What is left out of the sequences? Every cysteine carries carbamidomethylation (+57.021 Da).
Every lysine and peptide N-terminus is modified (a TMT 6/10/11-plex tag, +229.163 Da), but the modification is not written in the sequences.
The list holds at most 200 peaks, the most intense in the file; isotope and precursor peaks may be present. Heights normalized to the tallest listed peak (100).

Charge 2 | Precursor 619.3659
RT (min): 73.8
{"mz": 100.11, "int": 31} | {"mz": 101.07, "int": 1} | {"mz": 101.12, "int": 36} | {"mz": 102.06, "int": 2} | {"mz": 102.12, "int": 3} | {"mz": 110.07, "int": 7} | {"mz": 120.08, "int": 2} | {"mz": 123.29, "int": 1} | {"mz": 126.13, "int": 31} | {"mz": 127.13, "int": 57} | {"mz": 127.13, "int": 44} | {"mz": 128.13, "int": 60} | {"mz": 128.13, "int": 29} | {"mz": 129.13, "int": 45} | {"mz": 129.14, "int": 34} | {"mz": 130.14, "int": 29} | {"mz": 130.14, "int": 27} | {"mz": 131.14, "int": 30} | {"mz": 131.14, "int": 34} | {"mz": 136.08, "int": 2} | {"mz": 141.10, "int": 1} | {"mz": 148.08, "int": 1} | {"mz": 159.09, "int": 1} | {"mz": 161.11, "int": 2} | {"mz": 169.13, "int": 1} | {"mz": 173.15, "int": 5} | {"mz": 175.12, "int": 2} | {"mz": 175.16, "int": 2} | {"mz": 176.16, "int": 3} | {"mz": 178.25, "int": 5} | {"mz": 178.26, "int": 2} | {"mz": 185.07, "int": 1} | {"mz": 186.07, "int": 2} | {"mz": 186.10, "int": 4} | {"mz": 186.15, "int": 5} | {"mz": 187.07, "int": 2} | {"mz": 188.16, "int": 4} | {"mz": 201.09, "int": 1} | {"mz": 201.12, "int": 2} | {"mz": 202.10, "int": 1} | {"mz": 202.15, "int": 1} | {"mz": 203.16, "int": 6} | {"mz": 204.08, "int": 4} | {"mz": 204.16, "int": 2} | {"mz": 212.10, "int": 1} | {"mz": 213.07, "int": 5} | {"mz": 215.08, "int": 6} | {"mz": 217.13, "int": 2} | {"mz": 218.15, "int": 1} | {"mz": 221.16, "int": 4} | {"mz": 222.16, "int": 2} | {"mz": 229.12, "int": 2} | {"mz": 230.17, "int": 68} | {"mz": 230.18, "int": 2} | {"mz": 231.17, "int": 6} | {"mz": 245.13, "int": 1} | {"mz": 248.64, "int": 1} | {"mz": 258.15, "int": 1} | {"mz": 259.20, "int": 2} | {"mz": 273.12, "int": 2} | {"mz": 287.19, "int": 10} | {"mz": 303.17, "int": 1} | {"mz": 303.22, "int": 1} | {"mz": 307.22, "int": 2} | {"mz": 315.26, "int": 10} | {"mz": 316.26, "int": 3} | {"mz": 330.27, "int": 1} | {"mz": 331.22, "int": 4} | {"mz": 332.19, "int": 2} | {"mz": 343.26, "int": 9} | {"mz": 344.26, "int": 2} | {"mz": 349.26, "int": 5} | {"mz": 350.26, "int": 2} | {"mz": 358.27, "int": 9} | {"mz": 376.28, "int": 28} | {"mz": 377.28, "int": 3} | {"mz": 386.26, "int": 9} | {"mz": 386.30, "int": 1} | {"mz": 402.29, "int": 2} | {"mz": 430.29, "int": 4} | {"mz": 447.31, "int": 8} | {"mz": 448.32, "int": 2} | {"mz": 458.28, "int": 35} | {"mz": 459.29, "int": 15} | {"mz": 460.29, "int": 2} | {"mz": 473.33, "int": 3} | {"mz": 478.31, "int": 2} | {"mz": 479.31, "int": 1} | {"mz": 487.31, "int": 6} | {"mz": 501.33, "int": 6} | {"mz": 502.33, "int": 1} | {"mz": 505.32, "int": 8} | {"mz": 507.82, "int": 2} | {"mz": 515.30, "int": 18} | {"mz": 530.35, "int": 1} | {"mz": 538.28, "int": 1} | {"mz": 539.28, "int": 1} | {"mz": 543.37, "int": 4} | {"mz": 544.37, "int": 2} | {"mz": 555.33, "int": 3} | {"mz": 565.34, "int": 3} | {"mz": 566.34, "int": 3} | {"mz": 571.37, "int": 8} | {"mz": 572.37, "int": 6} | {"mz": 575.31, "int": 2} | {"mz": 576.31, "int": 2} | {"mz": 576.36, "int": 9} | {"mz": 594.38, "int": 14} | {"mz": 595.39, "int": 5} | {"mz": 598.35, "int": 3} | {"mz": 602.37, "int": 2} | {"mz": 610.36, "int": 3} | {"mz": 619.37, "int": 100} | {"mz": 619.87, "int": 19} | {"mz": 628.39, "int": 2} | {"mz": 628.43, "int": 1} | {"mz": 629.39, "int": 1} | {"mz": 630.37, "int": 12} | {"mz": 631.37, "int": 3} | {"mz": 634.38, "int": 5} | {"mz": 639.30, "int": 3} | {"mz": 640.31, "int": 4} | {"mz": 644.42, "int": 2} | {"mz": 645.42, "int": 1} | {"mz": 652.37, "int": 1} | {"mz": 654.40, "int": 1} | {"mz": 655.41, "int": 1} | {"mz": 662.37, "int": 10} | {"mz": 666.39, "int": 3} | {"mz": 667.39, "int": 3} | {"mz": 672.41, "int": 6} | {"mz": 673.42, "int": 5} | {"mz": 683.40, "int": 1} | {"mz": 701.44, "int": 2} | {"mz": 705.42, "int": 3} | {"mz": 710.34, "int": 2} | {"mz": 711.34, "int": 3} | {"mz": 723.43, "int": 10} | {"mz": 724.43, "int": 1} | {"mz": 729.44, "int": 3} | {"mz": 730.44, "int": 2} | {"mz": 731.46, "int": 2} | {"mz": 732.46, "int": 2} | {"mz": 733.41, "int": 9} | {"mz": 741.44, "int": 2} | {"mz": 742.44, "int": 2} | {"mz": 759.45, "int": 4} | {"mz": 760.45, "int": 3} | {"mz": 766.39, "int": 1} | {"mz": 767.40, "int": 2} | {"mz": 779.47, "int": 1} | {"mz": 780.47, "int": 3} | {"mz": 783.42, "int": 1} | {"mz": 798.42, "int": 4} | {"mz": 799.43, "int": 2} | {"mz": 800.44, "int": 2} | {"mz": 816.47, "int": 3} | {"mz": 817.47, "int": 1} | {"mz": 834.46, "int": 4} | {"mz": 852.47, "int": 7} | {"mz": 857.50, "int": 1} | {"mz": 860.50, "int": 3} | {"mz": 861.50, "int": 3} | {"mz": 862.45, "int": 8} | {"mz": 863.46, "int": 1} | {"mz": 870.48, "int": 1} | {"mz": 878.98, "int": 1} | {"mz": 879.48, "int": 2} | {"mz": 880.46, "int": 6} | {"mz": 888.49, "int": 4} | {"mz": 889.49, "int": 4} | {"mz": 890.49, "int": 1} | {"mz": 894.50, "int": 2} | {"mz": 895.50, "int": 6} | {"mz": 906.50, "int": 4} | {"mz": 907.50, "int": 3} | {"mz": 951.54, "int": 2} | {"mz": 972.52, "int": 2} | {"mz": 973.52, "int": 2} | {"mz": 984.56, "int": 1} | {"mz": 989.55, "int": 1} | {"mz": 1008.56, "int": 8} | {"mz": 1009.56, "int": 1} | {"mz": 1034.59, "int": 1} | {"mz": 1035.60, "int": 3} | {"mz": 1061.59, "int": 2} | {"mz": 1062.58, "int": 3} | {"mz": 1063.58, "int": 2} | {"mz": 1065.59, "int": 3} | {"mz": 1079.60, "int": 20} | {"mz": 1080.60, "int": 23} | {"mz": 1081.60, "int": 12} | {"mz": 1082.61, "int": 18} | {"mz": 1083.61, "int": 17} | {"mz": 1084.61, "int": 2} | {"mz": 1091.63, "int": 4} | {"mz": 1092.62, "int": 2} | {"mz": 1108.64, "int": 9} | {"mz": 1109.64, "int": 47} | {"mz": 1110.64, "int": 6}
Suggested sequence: GVQ[Deamidated]FAEK
ID confidence: 99%
Other contenders: none
Mods: deamidation on Q3
Precursor error: +4.2 ppm
Matched intensity: 53%
Cleavages seen: 6 of 6
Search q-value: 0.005
Source protein: Methyl-accepting chemotaxis sensory transducer (Dhaf_4362, B8FVG5)
Taxon: Desulfitobacterium hafniense
Order not shown by the fragments: none
Ion assignments: 102.06 [imm E], 120.08 [imm F], 126.13 [tag reporter], 127.13 [tag reporter], 127.13 [tag reporter], 128.13 [tag reporter], 128.13 [tag reporter], 129.13 [tag reporter], 129.14 [tag reporter], 130.14 [tag reporter], 130.14 [tag reporter], 131.14 [tag reporter], 131.14 [tag reporter], 230.17 [tag ion], 231.17 [tag ion M+1], 259.20 [a1], 287.19 [b1], 358.27 [a2], 376.28 [y1], 377.28 [y1 M+1], 386.26 [b2], 487.31 [a3], 505.32 [y2], 515.30 [b3], 576.36 [y3], 610.36 [precursor-H2O++], 619.37 [precursor++], 619.87 [precursor++ M+1], 634.38 [a4], 662.37 [b4], 705.42 [y4-H2O], 723.43 [y4], 724.43 [y4 M+1], 733.41 [b5], 834.46 [y5-H2O], 852.47 [y5], 862.45 [b6], 863.46 [b6 M+1], 951.54 [y6]

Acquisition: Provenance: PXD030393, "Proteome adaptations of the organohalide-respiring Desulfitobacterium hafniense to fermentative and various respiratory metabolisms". The sample analysed here came from Desulfitobacterium hafniense DCB-2. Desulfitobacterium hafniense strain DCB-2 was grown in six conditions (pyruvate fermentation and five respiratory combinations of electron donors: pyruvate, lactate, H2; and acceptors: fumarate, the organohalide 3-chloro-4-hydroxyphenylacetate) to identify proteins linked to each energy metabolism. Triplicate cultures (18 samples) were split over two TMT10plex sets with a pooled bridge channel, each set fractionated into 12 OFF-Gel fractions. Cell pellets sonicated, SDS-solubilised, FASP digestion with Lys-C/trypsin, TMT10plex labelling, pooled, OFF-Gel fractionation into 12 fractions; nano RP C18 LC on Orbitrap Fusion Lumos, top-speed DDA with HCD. Sample details: strain: DCB-2; material: cells; extract: OFF-Gel peptide fraction; fraction: 02. Digested with trypsin. These are HCD spectra acquired on Orbitrap Fusion Lumos.